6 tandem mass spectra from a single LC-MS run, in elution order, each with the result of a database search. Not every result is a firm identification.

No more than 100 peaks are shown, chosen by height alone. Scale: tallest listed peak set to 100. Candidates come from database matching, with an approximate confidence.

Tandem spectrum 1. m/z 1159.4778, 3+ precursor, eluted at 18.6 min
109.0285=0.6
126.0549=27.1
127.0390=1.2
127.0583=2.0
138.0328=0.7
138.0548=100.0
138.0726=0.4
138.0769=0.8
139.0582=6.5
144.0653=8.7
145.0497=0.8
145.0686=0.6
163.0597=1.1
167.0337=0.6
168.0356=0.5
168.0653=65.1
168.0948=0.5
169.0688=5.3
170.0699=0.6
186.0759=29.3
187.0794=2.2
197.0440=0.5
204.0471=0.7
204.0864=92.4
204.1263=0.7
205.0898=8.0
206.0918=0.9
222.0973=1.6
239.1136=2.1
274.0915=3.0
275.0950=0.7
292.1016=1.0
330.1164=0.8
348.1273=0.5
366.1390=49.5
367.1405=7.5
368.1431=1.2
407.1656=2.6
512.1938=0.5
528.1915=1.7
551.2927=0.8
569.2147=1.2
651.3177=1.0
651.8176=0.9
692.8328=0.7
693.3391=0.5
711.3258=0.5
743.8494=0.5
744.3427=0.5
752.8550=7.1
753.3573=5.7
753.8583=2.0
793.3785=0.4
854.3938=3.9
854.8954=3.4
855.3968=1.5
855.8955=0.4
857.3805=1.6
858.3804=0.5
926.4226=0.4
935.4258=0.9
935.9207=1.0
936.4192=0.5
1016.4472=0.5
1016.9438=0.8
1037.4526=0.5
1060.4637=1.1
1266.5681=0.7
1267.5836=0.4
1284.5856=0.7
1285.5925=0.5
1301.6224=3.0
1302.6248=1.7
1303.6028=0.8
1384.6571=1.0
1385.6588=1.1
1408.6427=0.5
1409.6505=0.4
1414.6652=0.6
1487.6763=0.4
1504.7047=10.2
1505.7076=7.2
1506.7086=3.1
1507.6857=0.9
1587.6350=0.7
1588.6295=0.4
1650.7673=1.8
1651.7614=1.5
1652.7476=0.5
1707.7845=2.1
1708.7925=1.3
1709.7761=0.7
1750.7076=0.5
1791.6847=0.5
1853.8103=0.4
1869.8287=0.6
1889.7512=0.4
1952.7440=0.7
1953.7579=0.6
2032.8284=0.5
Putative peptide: not identified

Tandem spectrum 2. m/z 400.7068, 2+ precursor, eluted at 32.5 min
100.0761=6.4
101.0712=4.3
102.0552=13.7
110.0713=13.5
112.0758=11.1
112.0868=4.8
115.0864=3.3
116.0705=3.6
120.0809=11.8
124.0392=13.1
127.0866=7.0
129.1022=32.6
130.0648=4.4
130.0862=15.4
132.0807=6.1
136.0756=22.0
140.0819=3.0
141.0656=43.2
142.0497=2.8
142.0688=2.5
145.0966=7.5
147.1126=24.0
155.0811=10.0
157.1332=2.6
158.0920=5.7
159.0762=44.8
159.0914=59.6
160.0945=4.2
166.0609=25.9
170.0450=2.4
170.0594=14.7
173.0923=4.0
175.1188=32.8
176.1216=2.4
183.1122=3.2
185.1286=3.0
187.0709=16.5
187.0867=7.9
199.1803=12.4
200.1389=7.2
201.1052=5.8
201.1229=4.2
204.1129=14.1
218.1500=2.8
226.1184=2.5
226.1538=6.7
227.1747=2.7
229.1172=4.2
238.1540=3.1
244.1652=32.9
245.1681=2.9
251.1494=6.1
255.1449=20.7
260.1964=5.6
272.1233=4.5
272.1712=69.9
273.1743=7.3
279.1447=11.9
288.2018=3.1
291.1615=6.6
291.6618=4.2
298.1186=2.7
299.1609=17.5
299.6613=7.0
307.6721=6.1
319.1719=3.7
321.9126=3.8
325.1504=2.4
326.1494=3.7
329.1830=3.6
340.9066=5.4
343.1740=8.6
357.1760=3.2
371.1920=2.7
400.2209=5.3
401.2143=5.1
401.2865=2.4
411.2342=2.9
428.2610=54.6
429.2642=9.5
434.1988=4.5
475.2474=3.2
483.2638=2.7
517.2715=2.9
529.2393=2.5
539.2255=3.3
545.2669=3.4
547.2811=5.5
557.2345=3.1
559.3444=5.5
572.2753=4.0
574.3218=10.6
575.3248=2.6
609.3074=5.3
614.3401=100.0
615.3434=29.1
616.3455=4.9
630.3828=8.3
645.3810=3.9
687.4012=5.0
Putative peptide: no confident match

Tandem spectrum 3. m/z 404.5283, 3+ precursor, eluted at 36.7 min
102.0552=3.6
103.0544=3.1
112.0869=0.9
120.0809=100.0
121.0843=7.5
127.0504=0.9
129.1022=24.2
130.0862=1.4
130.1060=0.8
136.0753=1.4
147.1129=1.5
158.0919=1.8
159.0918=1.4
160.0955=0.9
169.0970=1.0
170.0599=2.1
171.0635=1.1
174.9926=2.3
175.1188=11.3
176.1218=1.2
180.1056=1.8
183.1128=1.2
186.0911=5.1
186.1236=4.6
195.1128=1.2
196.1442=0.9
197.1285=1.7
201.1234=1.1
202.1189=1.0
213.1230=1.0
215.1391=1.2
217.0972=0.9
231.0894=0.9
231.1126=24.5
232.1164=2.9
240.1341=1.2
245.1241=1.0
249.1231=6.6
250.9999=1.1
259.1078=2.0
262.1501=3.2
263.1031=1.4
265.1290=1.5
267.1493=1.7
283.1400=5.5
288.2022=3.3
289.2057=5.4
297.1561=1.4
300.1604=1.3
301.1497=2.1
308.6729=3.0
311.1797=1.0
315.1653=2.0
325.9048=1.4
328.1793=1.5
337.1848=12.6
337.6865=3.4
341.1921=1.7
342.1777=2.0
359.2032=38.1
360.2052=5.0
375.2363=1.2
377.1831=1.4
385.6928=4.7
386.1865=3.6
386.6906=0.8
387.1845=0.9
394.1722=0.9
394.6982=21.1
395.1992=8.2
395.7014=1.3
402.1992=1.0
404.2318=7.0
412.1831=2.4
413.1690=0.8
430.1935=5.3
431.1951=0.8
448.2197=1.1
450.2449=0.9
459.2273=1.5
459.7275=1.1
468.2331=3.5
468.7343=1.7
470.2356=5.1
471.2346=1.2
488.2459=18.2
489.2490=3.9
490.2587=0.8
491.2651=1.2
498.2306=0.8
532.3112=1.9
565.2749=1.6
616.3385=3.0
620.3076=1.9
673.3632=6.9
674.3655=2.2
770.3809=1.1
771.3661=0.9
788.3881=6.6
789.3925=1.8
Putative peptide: unassigned

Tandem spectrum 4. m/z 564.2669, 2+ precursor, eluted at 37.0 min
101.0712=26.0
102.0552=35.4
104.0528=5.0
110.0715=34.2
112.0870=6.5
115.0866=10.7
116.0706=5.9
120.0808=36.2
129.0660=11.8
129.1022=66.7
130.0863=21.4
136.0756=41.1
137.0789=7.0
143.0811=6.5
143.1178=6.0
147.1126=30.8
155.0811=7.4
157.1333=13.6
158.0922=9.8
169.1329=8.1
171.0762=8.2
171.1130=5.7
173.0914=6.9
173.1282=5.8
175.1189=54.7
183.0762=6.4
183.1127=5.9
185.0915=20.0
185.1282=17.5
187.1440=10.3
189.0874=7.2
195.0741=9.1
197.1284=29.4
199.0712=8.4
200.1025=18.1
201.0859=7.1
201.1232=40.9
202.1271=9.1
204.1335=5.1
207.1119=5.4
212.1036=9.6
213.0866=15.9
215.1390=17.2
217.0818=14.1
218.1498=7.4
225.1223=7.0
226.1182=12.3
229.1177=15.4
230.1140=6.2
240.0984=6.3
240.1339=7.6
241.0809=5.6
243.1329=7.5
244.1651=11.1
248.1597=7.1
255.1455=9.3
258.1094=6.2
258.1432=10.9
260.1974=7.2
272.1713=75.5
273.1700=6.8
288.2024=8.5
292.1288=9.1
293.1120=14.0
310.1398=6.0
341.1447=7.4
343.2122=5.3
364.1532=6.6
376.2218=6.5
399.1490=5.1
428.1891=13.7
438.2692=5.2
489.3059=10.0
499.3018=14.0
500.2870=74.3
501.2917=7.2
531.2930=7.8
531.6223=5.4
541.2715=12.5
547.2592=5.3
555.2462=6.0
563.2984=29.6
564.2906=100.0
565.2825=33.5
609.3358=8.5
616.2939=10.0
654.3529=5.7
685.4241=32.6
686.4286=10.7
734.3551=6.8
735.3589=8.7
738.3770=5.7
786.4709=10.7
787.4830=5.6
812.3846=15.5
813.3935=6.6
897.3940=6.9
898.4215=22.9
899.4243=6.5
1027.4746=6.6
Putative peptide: TQC(+57.02)HSLEPR - 50%
Peak labels: 272.1713 y(2); 175.1189 y(1); 102.0552 Imm-E; 110.0715 Imm-H; 101.0712 Imm-Q; 898.4215 y(7); 213.0866 b(2)-NH3; 158.0922 y(1)-NH3; 212.1036 b(2)-H2O; 255.1455 y(2)-NH3; 899.4243 y(7) 13C; 112.0870 Imm-R-NH3; 230.1140 b(2)

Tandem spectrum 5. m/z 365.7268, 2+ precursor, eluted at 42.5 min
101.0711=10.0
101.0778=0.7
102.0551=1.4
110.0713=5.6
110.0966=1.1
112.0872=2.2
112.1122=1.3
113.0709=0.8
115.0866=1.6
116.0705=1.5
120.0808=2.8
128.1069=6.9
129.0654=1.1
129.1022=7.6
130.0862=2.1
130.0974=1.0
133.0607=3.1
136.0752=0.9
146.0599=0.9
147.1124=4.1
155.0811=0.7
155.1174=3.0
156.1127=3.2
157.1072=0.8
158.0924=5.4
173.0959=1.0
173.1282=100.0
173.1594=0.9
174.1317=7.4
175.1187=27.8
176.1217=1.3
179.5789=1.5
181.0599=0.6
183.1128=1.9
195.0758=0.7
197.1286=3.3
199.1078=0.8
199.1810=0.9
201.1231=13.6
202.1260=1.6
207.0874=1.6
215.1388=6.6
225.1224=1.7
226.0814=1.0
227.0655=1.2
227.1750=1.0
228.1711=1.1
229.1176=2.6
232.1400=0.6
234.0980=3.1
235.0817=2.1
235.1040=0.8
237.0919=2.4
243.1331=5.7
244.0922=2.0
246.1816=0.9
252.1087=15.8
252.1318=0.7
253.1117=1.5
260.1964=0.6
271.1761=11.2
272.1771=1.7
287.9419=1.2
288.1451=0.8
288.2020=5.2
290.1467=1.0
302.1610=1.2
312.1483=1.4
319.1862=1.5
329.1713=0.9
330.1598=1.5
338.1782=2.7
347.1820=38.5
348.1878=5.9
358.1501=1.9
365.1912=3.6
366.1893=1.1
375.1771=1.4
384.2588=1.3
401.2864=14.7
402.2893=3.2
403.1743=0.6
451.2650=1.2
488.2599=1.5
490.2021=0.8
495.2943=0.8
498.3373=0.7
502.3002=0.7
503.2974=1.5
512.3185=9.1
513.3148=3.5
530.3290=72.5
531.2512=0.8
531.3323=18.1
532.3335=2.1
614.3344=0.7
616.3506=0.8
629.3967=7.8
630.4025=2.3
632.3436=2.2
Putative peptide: none found

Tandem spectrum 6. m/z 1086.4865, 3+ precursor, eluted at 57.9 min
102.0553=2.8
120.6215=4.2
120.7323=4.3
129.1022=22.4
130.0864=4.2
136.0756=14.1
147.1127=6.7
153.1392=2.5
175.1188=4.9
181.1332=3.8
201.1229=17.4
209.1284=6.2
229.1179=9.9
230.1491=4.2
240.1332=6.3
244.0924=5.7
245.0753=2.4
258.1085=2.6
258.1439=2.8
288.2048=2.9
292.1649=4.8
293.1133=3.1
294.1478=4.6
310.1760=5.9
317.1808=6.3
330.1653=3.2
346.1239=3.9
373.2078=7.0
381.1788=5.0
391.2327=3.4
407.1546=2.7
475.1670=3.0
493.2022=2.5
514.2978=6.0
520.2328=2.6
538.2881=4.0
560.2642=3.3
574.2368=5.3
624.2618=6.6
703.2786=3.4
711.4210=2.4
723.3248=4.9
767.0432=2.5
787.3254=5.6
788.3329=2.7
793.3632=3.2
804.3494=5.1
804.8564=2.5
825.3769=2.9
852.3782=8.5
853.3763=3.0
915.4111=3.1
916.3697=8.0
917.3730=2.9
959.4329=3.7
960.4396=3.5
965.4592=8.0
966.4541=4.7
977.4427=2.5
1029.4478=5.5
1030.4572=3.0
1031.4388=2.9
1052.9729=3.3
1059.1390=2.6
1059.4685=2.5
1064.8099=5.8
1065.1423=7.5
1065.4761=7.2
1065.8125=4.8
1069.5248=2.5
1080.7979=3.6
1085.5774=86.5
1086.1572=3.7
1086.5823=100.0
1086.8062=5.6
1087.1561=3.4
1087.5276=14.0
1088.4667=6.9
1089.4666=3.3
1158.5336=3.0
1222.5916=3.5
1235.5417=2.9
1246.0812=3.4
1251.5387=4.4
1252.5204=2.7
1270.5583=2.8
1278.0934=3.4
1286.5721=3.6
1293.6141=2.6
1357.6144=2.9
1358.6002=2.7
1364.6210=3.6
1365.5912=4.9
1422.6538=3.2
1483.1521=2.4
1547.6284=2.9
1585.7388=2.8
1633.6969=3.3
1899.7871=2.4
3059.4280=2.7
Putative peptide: unidentified

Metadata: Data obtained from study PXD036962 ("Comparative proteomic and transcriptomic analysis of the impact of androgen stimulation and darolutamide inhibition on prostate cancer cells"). Sample: Homo sapiens. Recorded for this sample: strain: VCaP; material: prostate cancer cell line. Proteins were subjected to digestion with trypsin. Spectra were acquired by HCD fragmentation; the instrument was Q Exactive Plus.